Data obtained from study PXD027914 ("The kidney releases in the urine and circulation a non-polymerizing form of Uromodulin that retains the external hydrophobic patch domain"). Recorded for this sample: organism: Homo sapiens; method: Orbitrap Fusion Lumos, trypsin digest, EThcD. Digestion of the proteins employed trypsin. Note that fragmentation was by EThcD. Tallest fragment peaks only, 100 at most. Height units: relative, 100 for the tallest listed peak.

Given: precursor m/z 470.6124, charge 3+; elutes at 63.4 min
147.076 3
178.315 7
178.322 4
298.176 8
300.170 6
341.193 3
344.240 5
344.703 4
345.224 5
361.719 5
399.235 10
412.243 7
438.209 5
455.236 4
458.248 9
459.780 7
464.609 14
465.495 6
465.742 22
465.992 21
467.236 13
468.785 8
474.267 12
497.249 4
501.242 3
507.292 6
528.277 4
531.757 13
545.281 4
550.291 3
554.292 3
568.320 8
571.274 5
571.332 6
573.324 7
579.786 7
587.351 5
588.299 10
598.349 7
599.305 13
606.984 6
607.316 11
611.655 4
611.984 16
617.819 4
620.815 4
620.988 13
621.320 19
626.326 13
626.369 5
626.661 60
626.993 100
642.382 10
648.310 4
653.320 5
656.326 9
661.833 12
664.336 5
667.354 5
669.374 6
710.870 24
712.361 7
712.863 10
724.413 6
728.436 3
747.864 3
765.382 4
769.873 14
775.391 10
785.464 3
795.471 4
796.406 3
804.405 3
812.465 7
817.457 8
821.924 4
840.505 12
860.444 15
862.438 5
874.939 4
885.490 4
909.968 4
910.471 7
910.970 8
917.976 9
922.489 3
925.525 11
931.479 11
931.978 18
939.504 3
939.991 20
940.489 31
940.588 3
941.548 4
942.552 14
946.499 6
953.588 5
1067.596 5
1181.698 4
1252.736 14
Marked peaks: {"344.240": "c3", "344.703": "y6++", "361.719": "b7++", "412.243": "b8++", "458.248": "z4", "459.780": "b9-H2O++", "464.609": "prec-H2O+++", "468.785": "b9++", "474.267": "y4", "571.332": "z5", "587.351": "y5", "626.369": "c6", "785.464": "z7", "840.505": "c8", "953.588": "c9", "1067.596": "z10", "1181.698": "c11", "1252.736": "c12"}
Call: RLGQPGLTLIDAR (fairly confident)
PTMs: none
Error: +0.2 ppm
Matched intensity: 14%
Bonds covered: 7 of 12
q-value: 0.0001
Neutral mass: 1408.815 Da